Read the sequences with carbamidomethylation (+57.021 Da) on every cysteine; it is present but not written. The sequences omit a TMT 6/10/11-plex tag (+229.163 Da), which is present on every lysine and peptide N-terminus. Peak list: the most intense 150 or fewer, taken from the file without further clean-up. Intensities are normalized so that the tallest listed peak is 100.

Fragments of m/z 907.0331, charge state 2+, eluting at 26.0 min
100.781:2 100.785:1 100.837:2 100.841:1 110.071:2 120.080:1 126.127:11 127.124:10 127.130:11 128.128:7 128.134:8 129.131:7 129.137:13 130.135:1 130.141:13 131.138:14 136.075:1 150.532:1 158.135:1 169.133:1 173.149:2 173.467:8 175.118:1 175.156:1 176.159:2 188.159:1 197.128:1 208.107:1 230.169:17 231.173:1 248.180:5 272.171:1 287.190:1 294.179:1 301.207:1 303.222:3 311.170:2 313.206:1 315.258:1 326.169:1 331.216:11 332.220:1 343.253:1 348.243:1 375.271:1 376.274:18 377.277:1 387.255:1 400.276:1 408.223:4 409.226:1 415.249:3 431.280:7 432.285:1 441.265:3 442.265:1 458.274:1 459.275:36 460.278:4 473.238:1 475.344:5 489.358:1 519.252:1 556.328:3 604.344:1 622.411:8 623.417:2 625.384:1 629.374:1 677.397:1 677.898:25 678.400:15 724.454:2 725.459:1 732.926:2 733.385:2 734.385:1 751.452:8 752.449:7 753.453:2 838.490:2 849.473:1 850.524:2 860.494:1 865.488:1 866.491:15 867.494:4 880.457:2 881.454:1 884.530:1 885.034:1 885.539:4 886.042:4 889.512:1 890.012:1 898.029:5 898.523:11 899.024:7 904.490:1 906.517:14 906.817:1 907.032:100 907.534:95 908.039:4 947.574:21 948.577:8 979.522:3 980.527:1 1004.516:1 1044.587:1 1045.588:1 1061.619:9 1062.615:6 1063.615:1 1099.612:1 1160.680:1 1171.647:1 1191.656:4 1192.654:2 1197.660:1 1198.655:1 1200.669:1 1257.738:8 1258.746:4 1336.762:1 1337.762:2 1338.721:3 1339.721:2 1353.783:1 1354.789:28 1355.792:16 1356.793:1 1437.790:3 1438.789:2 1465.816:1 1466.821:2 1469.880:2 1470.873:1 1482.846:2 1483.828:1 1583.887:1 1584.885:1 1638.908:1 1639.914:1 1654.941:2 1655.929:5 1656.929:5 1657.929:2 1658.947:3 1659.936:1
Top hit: TQPPVNPVEFVK
Estimated probability: 99%
Modified residues: only the fixed ones
Theoretical neutral mass: 1812.0551 Da
Precursor error: -1.9 ppm
Matched intensity: 84%
Bond coverage: 11 of 11
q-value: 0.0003
Order not shown by the fragments: none
Peak assignments: y1 376.274, y2 475.344, y3 622.411, y4 751.452, y5 850.524, y6 947.574, y7 1061.619, y8 1160.680, y9 1257.738, y9^2 629.374, y10 1354.789, y10^2 677.898, y11 1482.846, b1 331.216, b2 459.275, b3 556.328, b6 866.491, b9 1191.656, b10 1338.721, b11 1437.790, y10-17 1337.762, y11-17 1465.816, y11-18^2 732.926, b2-18 441.265, b8-17 1045.588, a1 303.222, a2 431.280, precursor-18^2 898.029, precursor-17^2 898.523, precursor^2 907.032, internal-PV-28 169.133, internal-PV 197.128, internal-PPV 294.179, internal-PVN 311.170, internal-PVE 326.169, internal-PPVN 408.223, internal-PVEF 473.238, internal-PPVNPV 604.344, immonium F 120.080, cleaved tag 230.169, tag reporter 126.127, tag reporter 127.124, tag reporter 127.130, tag reporter 128.128, tag reporter 128.134, tag reporter 129.131, tag reporter 129.137, tag reporter 130.135, tag reporter 130.141, tag reporter 131.138, cleaved tag iso1 231.173, b1 iso1 332.220, y1 iso1 377.277, internal-PPVN iso1 409.226, a2 iso1 432.285, b2-18 iso1 442.265, b2 iso1 460.278, y3 iso1 623.417, y10^2 iso1 678.400, y4 iso1 752.449, y4 iso2 753.453, b6 iso1 867.494, precursor-17^2 iso1 899.024, precursor^2 iso1 907.534, precursor^2 iso2 908.039, y6 iso1 948.577, y7 iso1 1062.615, y7 iso2 1063.615, b9 iso1 1192.654, y9 iso1 1258.746, b10 iso1 1339.721, y10 iso1 1355.792, y10 iso2 1356.793, b11 iso1 1438.789, y11-17 iso1 1466.821

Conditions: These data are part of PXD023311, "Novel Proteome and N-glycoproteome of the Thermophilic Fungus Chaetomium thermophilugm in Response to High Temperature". Taxonomy: Thermochaetoides thermophila. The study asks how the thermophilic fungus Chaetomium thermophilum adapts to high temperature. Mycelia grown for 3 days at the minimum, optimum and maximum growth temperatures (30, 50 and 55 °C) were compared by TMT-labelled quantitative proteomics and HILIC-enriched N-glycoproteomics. Sample details: strain: CGMCC 3.17990; material: mycelium; medium: CCM medium; time: 3 days growth; temperature: 30, 50 and 55 °C mixed in one TMT set; fraction: 11. Proteolysis was carried out with trypsin. Acquired on Q Exactive Plus with HCD.